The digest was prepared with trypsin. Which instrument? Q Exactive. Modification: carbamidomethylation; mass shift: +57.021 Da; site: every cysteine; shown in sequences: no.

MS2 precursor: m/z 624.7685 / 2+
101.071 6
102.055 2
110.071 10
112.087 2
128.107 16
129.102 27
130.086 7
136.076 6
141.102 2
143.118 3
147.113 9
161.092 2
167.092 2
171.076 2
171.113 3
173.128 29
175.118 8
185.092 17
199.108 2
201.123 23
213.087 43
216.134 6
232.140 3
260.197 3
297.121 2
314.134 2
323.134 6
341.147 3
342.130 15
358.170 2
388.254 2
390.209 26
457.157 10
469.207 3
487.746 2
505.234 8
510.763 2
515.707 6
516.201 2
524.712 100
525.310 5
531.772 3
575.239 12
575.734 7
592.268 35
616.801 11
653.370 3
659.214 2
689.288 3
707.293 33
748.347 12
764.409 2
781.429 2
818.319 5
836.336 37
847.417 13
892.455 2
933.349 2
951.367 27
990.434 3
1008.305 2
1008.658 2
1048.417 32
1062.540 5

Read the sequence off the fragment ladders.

For precursor m/z 624.7685 and charge 2+: neutral mass 1247.522 Da.

Beginning at water plus a proton (19.018), read the y ions from the C-terminus:
y1 175.118: +156.100 = R
y2 232.140: +57.022 = G
y4 390.209: +158.069 = a gap consistent with A + S, or G + T
y5 505.234: +115.025 = D
y6 592.268: +87.034 = S
y7 707.293: +115.025 = a mass that would fit D
y8 836.336: +129.043 = E
y9 951.367: +115.031 = D
y10 1048.417: +97.050 = P
MH+ minus the last y ion: 200.11 = a gap consistent with L/I + S, or T + V

That gives <gap 200.11>PDE<gap 115.025>SD<gap 158.069>GR; these steps do not settle the rest.

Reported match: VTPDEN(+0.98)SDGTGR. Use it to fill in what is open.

VT weighs 200.116, for the gap of 200.11.
N(+0.98) weighs 115.027, for the gap of 115.025.
GT weighs 158.069, for the gap of 158.069.
Peptide mass: 1247.527 Da (calculated).

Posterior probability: 99%
Marked peaks:
175.12 y1
232.14 y2
390.21 y4
505.23 y5
592.27 y6
707.29 y7
836.34 y8
951.37 y9
1048.42 y10
524.71 y10^2+
575.24 y11^2+
201.12 b2
689.29 y7-18
818.32 y8-18
933.35 y9-18
515.71 y10-18^2+
516.20 y10-17^2+
173.13 a2
171.11 int(TP-28)
185.09 int(PD-28)
199.11 int(TP)
213.09 int(PD)
314.13 int(TPD)
342.13 int(PDE)
457.16 int(PDEN(+0.98))
659.21 int(PDEN(+0.98)SD)
102.06 immonium E
112.09 immonium R-17